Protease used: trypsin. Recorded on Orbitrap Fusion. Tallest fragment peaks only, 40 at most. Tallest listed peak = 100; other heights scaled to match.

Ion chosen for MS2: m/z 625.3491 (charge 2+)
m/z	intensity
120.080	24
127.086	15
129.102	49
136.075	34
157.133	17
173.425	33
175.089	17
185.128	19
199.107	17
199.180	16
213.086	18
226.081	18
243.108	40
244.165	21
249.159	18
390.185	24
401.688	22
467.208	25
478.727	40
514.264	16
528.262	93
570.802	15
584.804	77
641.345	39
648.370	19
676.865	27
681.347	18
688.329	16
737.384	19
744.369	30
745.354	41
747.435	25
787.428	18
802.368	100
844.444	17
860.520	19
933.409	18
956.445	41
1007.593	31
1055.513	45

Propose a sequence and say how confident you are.
1) NQFLVYLQPK (confidence 0.99)

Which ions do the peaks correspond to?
{"129.102": "y1-H2O", "243.108": "b2", "136.075": "imm(Y)", "1007.593": "y8", "747.435": "y6", "120.080": "imm(F)", "244.165": "y2", "860.520": "y7", "648.370": "y5", "226.081": "b2-NH3"}

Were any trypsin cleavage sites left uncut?
No missed cleavages.